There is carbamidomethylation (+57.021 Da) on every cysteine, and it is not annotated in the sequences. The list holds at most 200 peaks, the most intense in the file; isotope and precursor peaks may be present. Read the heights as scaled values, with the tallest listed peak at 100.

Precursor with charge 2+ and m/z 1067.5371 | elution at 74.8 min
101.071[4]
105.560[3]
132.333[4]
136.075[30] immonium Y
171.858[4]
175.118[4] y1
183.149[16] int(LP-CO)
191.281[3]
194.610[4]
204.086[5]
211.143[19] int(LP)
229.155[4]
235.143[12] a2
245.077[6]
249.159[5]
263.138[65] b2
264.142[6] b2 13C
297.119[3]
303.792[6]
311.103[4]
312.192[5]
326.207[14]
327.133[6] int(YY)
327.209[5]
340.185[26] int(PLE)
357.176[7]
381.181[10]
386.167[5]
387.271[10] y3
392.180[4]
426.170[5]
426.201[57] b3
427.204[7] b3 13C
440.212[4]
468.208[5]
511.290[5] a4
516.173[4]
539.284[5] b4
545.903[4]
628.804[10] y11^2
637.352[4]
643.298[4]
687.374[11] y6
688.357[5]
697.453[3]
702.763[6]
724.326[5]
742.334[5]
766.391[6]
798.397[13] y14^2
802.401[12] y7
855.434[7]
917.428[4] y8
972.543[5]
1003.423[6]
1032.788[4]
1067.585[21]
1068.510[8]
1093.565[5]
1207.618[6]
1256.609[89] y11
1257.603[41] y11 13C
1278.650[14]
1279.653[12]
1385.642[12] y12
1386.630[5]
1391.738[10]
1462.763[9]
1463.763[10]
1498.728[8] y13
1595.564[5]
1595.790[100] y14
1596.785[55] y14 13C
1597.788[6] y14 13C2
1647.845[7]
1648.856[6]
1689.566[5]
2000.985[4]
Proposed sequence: VYYLPLEPELDDANDVLR
Confidence: 0.99
Precursor mass error: -1.6 ppm
Protein: dCMP deaminase (LOC116286849, A0A6P8H1R2)
Order not shown by the fragments: V1-Y2, P8-L10, A13-D15, V16-L17

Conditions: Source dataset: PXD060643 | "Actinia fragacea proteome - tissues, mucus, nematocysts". The sample was obtained from Actinia fragacea. The sample: extract: SDT buffer protein extract, trypsin digest. Proteins were proteolysed with trypsin. What were the spectra measured on? Q Exactive HF.